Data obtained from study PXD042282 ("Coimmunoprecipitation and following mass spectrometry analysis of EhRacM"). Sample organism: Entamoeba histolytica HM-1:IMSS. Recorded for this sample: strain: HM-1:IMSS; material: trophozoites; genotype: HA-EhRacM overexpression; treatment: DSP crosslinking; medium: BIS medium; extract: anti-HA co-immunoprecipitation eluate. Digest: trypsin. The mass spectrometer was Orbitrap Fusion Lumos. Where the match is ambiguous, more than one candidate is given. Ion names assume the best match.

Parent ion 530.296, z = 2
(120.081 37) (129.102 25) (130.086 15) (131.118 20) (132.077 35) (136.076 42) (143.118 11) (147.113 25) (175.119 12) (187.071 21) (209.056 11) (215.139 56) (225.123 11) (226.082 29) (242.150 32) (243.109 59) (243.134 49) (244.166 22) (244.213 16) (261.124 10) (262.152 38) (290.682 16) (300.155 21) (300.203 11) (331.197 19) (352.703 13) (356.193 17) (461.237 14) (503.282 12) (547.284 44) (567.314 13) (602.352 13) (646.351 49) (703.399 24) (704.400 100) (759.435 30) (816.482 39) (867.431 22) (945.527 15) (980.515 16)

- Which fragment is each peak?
  * 129.102 = y1-H2O
* 130.086 = y1-NH3
* 136.076 = Y immonium
* 147.113 = y1
* 226.082 = b2-NH3
* 243.109 = b2
* 244.166 = y2
* 331.197 = y3
* 352.703 = y6²⁺
* 356.193 = b3
* 461.237 = PYLS internal
* 704.400 = y6

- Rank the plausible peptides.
  NQLPYLSPK, 99%
Probable co-eluting peptide: IELTVEQVK, charge 2, m/z 529.81; its peaks: b2 243.134, y4 503.282, y5 602.352, y6 703.399, y7 816.482, y8 945.527